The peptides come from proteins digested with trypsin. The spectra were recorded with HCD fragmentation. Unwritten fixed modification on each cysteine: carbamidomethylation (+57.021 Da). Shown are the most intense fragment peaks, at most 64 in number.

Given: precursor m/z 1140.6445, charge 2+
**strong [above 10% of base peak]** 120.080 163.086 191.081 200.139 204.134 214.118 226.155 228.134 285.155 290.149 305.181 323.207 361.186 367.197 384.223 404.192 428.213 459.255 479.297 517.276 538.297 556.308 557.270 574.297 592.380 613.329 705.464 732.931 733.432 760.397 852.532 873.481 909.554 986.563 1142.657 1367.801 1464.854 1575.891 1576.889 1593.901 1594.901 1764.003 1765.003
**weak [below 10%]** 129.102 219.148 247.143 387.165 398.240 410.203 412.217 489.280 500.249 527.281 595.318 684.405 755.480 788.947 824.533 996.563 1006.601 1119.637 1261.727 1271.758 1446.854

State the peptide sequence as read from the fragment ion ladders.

For precursor m/z 1140.6445 and charge 2+: neutral mass 2279.274 Da.

y series, reading in from the C-terminus, initial value water plus a proton (19.018):
y2 204.134: +185.116 = a gap (could be G + K, in either order)
y3 305.181: +101.047 = T
y5 459.255: +154.074 = a gap (could be G + P, in either order)
y6 556.308: +97.053 = P
y7 613.329: +57.021 = G
y8 760.397: +147.068 = F
y9 873.481: +113.084 = L/I
y10 986.563: +113.082 = L/I
y? 1142.657: +156.094 = a gap (could be R, or G + V, in either order)
y? 1367.801: +225.144 = a gap (could be K + P, in either order)
y? 1464.854: +97.053 = P
y? 1593.901: +129.047 = E
y? 1764.003: +170.102 = a gap (could be A + V, or G + L/I, in either order)
From the final y ion to the full peptide (MH+): 516.28 = residues left unassigned

The b ladder begins at 1.007 (a proton) and is read from the N-terminus:
b1 191.081: +190.074 = F with the terminal +43.01
b2 290.149: +99.068 = V
b3 404.192: +114.043 = N
b4 517.276: +113.084 = L/I
b5 574.297: +57.021 = G

b 574.297 plus y 1593.901 differs from the neutral mass plus two protons by 113.09 = L/I

Sequence with mass gaps: [+43.0058]-FVNLGLEP(225.144 Da)(156.094 Da)LLFGP(154.074 Da)T(185.116 Da). Read L as L or I.

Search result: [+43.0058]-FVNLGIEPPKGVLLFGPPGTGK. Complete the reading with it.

225.144: PK, 225.148 by calculation
156.094: GV, 156.090 by calculation
154.074: PG, 154.074 by calculation
185.116: GK, 185.116 by calculation
Its calculated mass is 2279.268 Da, and the precursor gives 2279.274.

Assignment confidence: high
Annotated peaks: y2 at 204.134; y3 at 305.181; y5 at 459.255; y6 at 556.308; y7 at 613.329; y8 at 760.397; y9 at 873.481; y10 at 986.563; y12 at 1142.657; y14 at 1367.801; y14++ at 684.405; y15 at 1464.854; y15++ at 732.931; y16 at 1593.901; y18 at 1764.003; b1 at 191.081; b2 at 290.149; b3 at 404.192; b4 at 517.276; b5 at 574.297; y1-H2O at 129.102; y6-H2O at 538.297; y7-H2O at 595.318; y15-H2O at 1446.854; y16-H2O at 1575.891; b3-NH3 at 387.165; b4-NH3 at 500.249; b5-NH3 at 557.270; a1 at 163.086; a4 at 489.280; internal-NL-CO at 200.139; internal-VN at 214.118; internal-PK at 226.155; internal-NL at 228.134; internal-NLG at 285.155; internal-PPK at 323.207; internal-VNLG at 384.223; internal-NLGI at 398.240; internal-PPGTG at 410.203; internal-PPKGV at 479.297; internal-PPKGVL at 592.380; immonium F at 120.080; y15++ M+1 at 733.432; y16-H2O M+1 at 1576.889; y16 M+1 at 1594.901; y18 M+1 at 1765.003